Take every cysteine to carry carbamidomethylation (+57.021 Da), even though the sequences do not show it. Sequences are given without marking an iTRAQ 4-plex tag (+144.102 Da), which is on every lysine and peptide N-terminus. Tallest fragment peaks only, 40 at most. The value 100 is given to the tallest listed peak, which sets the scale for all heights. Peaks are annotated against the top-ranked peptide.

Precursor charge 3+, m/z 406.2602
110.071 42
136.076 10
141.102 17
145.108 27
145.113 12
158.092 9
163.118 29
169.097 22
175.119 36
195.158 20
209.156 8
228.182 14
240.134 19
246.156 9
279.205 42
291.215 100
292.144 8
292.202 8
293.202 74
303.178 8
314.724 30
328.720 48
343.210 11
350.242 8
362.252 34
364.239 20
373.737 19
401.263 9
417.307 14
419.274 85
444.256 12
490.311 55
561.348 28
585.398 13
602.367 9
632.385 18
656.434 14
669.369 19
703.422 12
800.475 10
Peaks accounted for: 291.215 = y1 +K; 362.252 = y2 +A; 419.274 = y3 +G; 490.311 = y4 +A; 561.348 = y5 +A; 632.385 = y6 +A; 703.422 = y7 +A; 800.475 = y8 +P; 417.307 = b1 +K; 209.156 = b1^2; 585.398 = b3 +PA; 293.202 = b3^2; 656.434 = b4 +A; 328.720 = b4^2; 364.239 = b5^2 +A; 401.263 = y3-H2O; 141.102 = internal PA-CO; 169.097 = internal PA; 240.134 = internal PAA; 145.108 = cleaved tag
Assignment: KPAAAAGAK - 0.99
Matched intensity: 64%
Observed mass: 1215.759 Da

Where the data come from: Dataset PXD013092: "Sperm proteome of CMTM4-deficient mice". The origin of the sample is Mus musculus. Sample details: material: sperm; itraq mix: Cmtm4 knockout and wild type. Enzyme used for proteolysis: trypsin. Instrument = Q Exactive.